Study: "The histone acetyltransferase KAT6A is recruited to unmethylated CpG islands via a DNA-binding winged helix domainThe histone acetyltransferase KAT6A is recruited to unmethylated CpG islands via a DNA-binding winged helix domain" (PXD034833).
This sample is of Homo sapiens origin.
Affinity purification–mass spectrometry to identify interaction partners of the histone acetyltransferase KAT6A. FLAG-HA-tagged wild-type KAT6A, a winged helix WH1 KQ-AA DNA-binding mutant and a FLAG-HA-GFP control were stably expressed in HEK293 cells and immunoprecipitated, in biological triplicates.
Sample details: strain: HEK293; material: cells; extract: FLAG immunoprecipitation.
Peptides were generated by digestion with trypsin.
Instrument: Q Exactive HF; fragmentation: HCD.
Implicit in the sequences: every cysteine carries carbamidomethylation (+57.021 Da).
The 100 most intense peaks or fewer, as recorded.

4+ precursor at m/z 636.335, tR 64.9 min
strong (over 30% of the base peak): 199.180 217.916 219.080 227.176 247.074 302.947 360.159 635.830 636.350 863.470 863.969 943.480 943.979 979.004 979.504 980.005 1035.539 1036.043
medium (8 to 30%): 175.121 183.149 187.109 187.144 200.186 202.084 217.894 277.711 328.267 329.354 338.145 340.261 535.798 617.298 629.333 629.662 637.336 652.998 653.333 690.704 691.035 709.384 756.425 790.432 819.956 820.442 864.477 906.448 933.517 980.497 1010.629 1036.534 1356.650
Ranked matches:
1) DMLLLACSQDEQKKWVTHLVK (confidence 90%)
Mods: only the fixed ones
Elemental formula: C112H184N30O33S2
Theoretical neutral mass: 2541.3084 Da
Cleavages seen: 8 of 20
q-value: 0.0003
Protein match: Rho-associated protein kinase 1 (ROCK1, Q13464)
Species: Homo sapiens
Neutral mass: 2541.311 Da
Ion assignments: 199.180 internal-LL-CO; 200.186 internal-LL-CO M+1; 219.080 a2; 227.176 internal-LL; 247.074 b2; 340.261 internal-LLL; 360.159 b3; 629.333 y15^3; 629.662 y15^3 M+1; 652.998 y16^3; 653.333 y16^3 M+1; 690.704 y17^3; 691.035 y17^3 M+1; 819.956 y13^2; 863.470 y14^2; 863.969 y14^2 M+1; 864.477 y14^2 M+2; 943.480 y15^2; 943.979 y15^2 M+1; 979.004 y16^2; 979.504 y16^2 M+1; 980.005 y16^2 M+2; 1010.629 y8; 1035.539 y17^2; 1036.043 y17^2 M+1